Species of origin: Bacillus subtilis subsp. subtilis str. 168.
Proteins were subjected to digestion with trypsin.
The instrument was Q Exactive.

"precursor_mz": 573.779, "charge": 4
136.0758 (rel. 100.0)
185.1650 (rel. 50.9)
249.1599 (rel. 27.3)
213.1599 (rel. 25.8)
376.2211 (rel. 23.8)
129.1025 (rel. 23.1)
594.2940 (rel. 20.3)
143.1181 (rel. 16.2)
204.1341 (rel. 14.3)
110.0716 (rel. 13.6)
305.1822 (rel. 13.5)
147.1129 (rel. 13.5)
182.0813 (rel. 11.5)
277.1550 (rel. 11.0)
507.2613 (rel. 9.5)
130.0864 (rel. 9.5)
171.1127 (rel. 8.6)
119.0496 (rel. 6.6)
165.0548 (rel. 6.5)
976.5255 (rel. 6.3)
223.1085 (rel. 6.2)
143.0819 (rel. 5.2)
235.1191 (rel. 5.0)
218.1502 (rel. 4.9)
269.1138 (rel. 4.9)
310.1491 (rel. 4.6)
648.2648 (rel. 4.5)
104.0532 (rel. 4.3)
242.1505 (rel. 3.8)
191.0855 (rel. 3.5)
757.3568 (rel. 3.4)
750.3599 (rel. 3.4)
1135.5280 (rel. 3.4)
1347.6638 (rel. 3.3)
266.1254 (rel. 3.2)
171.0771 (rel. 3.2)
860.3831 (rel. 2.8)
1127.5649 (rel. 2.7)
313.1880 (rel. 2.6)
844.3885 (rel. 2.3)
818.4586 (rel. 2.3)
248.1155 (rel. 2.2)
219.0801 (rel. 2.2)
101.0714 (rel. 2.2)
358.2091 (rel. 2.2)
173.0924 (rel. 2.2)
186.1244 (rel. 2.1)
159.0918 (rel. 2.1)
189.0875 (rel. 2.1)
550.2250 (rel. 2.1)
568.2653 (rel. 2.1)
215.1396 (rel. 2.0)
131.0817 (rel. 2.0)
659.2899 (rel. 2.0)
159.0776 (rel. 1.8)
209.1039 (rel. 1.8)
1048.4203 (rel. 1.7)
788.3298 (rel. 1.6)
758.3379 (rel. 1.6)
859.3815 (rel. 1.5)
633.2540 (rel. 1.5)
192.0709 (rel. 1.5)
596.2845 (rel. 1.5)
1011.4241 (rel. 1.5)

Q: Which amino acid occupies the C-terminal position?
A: Lysine, i.e. K.

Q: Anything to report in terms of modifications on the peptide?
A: None.

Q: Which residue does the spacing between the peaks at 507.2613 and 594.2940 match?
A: The residue mass of serine (S) is 87.0320, which matches the gap of 87.0327.

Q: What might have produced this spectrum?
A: VLYITAHPHDEATSYSMATGK [0.99]

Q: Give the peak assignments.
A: {"y1": 147.1129, "y2": 204.1341, "y3": 305.1822, "y5": 507.2613, "y6": 594.2940, "y7": 757.3568, "y8": 844.3885, "b2": 213.1599, "b3": 376.2211, "b12": 1347.6638, "y1-H2O": 129.1025, "y1-NH3": 130.0864, "y2-H2O": 186.1244, "b3-H2O": 358.2091, "a2": 185.1650, "int. TG-CO": 131.0817, "int. TG": 159.0776, "int. TS-H2O": 171.0771, "int. TA": 173.0924, "int. TS": 189.0875, "int. SM-CO": 191.0855, "int. AH": 209.1039, "int. IT": 215.1396, "int. SM": 219.0801, "int. HP": 235.1191, "int. LY-CO": 249.1599, "int. LY": 277.1550, "int. TAH": 310.1491, "int. PHDEA": 550.2250, "immonium M": 104.0532, "immonium H": 110.0716, "immonium Y": 136.0758}

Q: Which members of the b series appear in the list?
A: b2, b3 and b12.

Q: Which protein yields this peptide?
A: FMN-dependent NADH:quinone oxidoreductase 2 (azoR2, O32224), residues 4 to 24.

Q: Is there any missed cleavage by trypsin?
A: No missed cleavages.

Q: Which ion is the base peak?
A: Ion: immonium Y. m/z: 136.0758. Corresponds to the immonium ion of tyrosine.